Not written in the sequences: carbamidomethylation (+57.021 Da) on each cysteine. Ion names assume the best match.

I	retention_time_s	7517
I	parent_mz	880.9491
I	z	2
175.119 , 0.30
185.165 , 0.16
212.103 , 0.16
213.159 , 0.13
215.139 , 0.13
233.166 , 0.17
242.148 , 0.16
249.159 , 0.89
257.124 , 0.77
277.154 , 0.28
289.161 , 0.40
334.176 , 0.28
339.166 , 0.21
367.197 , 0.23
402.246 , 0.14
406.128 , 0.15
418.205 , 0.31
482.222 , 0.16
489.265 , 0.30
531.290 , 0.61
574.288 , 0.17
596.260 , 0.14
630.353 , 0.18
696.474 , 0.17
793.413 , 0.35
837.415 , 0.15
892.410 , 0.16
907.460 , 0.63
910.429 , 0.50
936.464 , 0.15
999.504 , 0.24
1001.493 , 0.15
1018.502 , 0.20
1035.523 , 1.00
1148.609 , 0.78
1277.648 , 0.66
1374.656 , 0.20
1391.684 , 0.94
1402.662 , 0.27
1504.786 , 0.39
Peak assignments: {"1035.52": "y8+", "1391.68": "y11+", "1148.61": "y9+", "257.12": "b3+", "1277.65": "y10+", "907.46": "y7+", "531.29": "y4+", "289.16": "y2+", "1504.79": "y12+", "793.41": "y6+", "418.21": "y3+", "175.12": "y1+", "1374.66": "y11-NH3+", "1018.50": "y8-NH3+", "630.35": "y5+", "185.17": "internal VL-CO", "242.15": "internal QL", "837.42": "b8-NH3+", "596.26": "b6-NH3+", "213.16": "internal VL"}
Putative IDs:
#1 GAQLNELQNYVLENR (confidence 99%)
Precursor error: -0.9 ppm
Share of listed intensity explained: 63%
Measured neutral mass: 1759.884 Da
Residues the ladder does not order: G1-Q3

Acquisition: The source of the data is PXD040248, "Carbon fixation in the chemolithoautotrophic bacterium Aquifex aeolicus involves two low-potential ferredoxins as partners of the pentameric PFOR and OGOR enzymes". Source organism: Aquifex aeolicus. For digestion, trypsin was used. Instrument: Q Exactive; fragmentation: HCD.